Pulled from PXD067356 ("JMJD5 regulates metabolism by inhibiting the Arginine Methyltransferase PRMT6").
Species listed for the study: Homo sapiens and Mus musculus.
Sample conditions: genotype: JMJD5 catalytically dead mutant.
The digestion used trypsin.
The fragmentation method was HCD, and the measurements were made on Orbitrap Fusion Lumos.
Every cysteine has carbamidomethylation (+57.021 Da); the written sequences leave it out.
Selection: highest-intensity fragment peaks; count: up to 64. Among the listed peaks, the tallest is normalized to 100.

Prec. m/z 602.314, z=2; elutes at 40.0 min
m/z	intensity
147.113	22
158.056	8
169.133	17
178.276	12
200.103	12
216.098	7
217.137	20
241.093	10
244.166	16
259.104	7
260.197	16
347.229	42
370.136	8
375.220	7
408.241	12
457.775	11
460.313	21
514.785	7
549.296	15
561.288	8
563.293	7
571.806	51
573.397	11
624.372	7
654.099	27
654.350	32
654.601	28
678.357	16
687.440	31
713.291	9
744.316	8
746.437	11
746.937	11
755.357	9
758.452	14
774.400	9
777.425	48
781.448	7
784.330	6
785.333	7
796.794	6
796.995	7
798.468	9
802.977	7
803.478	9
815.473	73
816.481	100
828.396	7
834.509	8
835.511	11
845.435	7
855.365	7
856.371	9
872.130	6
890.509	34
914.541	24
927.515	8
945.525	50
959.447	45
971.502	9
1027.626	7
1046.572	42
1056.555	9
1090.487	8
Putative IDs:
  (carb)-NTEENLLSLK, 85%
Modifications: carbamylation on the N-terminus
Intensity explained: 35%
Backbone bonds with an ion: 9 of 9
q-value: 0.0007
Protein: Breast cancer type 1 susceptibility protein (BRCA1, P38398)
Position in protein: 1255-1264
Protein's organism: Homo sapiens
Observed mass: 1202.613 Da
Residues whose order the peaks leave open: none
Assignments:
mz,ion
816.481,y7
945.525,y8
1046.572,y9
347.229,y3
687.440,y6
147.113,y1
460.313,y4
260.197,y2
573.397,y5
241.093,b2-H2O
798.468,y7-H2O
744.316,b6
158.056,b1
927.515,y8-H2O
370.136,b3-H2O
259.104,b2
514.785,y9-H2O 2+